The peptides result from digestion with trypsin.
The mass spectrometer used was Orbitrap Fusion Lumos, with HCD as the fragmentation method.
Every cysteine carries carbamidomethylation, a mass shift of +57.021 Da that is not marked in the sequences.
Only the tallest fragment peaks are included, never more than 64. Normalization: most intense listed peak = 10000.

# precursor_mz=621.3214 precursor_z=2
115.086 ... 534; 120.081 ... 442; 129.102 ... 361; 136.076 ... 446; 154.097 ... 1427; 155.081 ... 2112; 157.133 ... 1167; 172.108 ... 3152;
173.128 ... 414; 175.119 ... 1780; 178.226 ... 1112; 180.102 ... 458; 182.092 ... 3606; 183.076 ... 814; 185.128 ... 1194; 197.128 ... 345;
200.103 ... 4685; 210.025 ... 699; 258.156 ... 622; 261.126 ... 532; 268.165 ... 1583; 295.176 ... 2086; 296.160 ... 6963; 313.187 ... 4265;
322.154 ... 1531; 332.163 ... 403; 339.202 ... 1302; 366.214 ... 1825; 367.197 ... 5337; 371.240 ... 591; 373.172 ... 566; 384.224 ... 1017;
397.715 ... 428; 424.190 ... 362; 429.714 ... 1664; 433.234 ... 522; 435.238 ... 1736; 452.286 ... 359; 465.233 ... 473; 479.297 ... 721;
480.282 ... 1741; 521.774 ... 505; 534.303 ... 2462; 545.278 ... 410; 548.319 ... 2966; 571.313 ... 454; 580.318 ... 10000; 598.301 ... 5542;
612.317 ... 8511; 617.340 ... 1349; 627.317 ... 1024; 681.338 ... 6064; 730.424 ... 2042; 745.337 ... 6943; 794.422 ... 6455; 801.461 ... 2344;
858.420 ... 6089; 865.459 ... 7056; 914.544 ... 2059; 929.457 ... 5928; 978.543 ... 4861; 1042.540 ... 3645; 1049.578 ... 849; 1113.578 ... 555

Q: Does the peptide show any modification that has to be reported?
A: Affirmative: oxidation on M6 and oxidation on M9.

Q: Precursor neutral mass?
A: 1240.628 Da, i.e. (m/z − 1.00728) × 2.

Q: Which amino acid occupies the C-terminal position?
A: The residue is arginine (R).

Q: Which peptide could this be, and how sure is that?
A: QALALM[Oxidation]YLM[Oxidation]R - 99%

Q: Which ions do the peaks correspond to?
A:
175.119	y1 +R
322.154	y2 +M[Oxidation]
435.238	y3 +L
598.301	y4 +Y
745.337	y5 +M[Oxidation]
373.172	y5 2+
858.420	y6 +L
429.714	y6 2+
929.457	y7 +A
465.233	y7 2+
1042.540	y8 +L
521.774	y8 2+
1113.578	y9 +A
200.103	b2 +QA
313.187	b3 +L
384.224	b4 +A
258.156	y2-CH4SO
371.240	y3-CH4SO
534.303	y4-CH4SO
681.338	y5-CH4SO
794.422	y6-CH4SO
397.715	y6-CH4SO 2+
865.459	y7-CH4SO
433.234	y7-CH4SO 2+
978.543	y8-CH4SO
1049.578	y9-CH4SO
182.092	b2-H2O
183.076	b2-NH3
295.176	b3-H2O
296.160	b3-NH3
366.214	b4-H2O
367.197	b4-NH3
479.297	b5-H2O
480.282	b5-NH3
627.317	b6-NH3
172.108	a2
612.317	parent-H2O 2+
157.133	int AL-CO
185.128	int AL
261.126	int LM[Oxidation]
332.163	int ALM[Oxidation]
424.190	int LM[Oxidation]Y
136.076	immonium Y

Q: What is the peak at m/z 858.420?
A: m/z 858.420 is assigned as y6, that is, the last 6 residues (LMYLMR), charge 1+.

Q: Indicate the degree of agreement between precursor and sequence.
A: The calculated m/z equals 621.3227; accordingly, the error equals -2.1 ppm.

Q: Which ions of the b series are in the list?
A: b2, b3 and b4.